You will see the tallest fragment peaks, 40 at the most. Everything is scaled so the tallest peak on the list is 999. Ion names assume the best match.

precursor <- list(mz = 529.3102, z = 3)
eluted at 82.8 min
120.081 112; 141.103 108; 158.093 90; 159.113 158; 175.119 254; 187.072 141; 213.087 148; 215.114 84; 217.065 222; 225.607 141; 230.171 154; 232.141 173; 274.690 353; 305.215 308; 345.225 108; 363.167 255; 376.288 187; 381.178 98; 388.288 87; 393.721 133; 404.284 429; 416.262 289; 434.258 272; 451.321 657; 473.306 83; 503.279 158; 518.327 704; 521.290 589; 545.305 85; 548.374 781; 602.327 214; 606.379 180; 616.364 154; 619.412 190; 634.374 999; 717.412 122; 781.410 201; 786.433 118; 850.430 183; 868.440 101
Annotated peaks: 451.32 (y1+ +K[TMTpro]), 548.37 (y2+ +P), 274.69 (y2++), 619.41 (y3+ +A), 434.26 (b1+ +[TMTpro]-E), 521.29 (b2+ +S), 634.37 (b3+ +L), 781.41 (b4+ +M[Oxidation]), 868.44 (b5+ +S), 503.28 (b2-H2O+), 616.36 (b3-H2O+), 717.41 (b4-CH4SO+), 850.43 (b5-H2O+), 606.38 (a3+), 305.22 (tag ion)
Possible sequences:
* [TMTpro]-ESLM[Oxidation]SVAPK[TMTpro] (confidence 99%)
Elemental formula: C57[13C]14H122N12[15N]4O21S | Calculated monoisotopic mass: 1584.9042 Da | Mass error: +2.9 ppm | Explained intensity: 53% | Bonds covered: 8 of 8 | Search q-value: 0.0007 | From protein: 4-aminobutyrate aminotransferase, mitochondrial (Abat, P50554) | Protein positions: 145-153 | Species: Rattus norvegicus | Precursor neutral mass: 1584.909 Da

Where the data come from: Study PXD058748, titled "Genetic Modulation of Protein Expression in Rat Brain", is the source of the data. Sample source (organism): Rattus norvegicus. Peptides were generated by digestion with trypsin. Acquisition details: instrument Orbitrap Fusion, fragmentation HCD.